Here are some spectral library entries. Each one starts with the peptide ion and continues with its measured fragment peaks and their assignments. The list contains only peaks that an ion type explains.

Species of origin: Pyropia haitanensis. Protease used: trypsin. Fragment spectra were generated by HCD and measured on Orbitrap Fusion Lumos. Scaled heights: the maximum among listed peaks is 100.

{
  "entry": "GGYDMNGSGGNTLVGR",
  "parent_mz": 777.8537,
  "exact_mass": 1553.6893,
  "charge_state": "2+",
  "peak_list": [[136.075,34,"Y immonium"],[175.120,13,"y(1)"],[232.141,51,"y(2)"],[250.119,94,"a(3)"],[278.116,69,"b(3)"],[331.213,27,"y(3)"],[393.147,62,"b(4)"],[678.209,15,"b(7)-17"],[716.417,20,"y(7)"],[773.426,71,"y(8)"],[860.461,47,"y(9)"],[917.482,99,"y(10)"],[1031.523,100,"y(11)"],[1260.554,24,"y(13)-17"],[1277.589,75,"y(13)"]]
}
Estimated probability: 99%